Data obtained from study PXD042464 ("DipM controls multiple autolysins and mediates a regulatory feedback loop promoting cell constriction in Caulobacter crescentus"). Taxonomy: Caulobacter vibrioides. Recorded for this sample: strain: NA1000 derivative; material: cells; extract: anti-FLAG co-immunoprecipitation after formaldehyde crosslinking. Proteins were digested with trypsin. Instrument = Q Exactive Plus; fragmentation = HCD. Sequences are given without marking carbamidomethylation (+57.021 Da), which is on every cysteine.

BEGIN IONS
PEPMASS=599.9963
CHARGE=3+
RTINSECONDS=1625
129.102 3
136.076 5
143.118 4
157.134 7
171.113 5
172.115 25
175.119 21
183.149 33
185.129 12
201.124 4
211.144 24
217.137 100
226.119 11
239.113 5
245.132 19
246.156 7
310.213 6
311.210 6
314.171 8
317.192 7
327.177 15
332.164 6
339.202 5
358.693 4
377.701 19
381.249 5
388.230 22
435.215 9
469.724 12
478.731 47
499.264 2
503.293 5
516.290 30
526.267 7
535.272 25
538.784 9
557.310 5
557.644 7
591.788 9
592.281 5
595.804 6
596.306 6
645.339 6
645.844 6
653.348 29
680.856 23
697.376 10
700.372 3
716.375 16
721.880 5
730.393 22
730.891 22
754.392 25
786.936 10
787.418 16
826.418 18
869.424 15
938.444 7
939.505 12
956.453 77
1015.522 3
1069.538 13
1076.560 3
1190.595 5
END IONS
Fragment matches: 175.119 (y1 +R); 246.156 (y2 +A); 503.293 (y5 +AVS); 697.376 (y7 +GH); 826.418 (y8 +E); 939.505 (y9 +L); 1076.560 (y10 +H); 538.784 (y10^2); 1190.595 (y11 +N); 595.804 (y11^2); 645.339 (y12^2 +V); 680.856 (y13^2 +A); 730.393 (y14^2 +V); 786.936 (y15^2 +L); 557.310 (y16^3 +P); 226.119 (b3 +GAP); 339.202 (b4 +L); 721.880 (y14-NH3^2); 311.210 (a4); 557.644 (y16^3 M+1); 596.306 (y11^2 M+1); 645.844 (y12^2 M+1); 730.891 (y14^2 M+1)
Shortlist:
* GAPLVAVNHLEGHAVSAR 99%
Modifications: none; Chemical formula: C78H128N26O23; Monoisotopic mass: 1796.9646 Da; Matched intensity: 25%; Backbone bonds with an ion: 13 of 17; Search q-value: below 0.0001; Protein match: tRNA N6-adenosine threonylcarbamoyltransferase (tsaD, Q9ABZ9); Location: 115-132